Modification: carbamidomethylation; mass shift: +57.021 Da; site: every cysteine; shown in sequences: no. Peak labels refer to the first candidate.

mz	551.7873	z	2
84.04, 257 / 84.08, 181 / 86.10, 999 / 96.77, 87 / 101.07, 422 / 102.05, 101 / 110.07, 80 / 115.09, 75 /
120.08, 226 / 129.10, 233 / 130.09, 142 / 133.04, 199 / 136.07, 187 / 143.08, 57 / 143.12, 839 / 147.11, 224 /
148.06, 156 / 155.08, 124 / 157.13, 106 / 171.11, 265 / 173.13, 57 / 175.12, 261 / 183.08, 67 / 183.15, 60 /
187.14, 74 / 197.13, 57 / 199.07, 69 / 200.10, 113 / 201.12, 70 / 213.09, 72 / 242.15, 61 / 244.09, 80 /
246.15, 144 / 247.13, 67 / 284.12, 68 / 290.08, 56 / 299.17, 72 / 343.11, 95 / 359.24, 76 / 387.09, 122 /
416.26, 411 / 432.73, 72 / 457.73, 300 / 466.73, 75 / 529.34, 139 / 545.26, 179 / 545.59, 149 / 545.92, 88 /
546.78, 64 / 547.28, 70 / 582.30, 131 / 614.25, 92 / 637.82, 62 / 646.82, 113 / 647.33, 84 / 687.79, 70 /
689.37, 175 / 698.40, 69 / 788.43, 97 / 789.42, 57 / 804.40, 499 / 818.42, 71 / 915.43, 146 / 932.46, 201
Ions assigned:
86.10  immonium L/I
143.12  a2
804.40  y7
101.07  immonium Q
416.26  y4
457.73  y8-H2O(2+)
171.11  b2
175.12  y1
84.04  immonium Q-NH3
932.46  y8
133.04  immonium C(cam)
689.37  y6
915.43  y8-NH3
246.15  y2
529.34  y5
244.09  int QD
359.24  y3
466.73  y8(2+)
299.17  b3
242.15  int LQ
Suggested sequence: GLQDCLGIAR 0.99
Modifications: only the fixed ones
Chemical formula: C45H79N15O15S
Calculated monoisotopic mass: 1101.5601 Da
Share of listed intensity explained: 56%
Cleavages seen: 8 of 9
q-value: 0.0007
Measured neutral mass: 1101.560 Da

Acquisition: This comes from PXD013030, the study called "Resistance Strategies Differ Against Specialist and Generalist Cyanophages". Conditions of this sample: organism: Synechococcus; treatment: cyanophage infection. The enzyme used for digestion was trypsin. Instrument: Q Exactive, HCD.